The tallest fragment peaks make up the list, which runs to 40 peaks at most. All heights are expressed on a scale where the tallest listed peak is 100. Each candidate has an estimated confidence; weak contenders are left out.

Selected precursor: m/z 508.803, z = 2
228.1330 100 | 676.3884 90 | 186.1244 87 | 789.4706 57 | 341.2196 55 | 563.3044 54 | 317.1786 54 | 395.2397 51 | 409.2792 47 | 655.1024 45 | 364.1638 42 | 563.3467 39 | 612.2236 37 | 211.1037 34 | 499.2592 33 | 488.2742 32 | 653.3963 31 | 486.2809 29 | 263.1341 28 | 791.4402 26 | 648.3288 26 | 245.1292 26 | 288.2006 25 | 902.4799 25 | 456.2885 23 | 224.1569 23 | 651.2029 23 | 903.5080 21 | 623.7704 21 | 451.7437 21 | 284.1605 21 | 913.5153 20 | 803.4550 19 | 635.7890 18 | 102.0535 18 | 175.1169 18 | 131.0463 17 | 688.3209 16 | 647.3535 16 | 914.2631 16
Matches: {"LNILDTLSK": "60%"}
Identified fragments: b2 (228.13); y6 (676.39); y7 (789.47); b3 (341.22); y5 (563.30); y7++ (395.24); y8 (903.51)

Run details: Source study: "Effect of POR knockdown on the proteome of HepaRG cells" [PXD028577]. organism=Homo sapiens. The proteins had been digested by trypsin. Recorded on 6550 iFunnel Q-TOF LC/MS.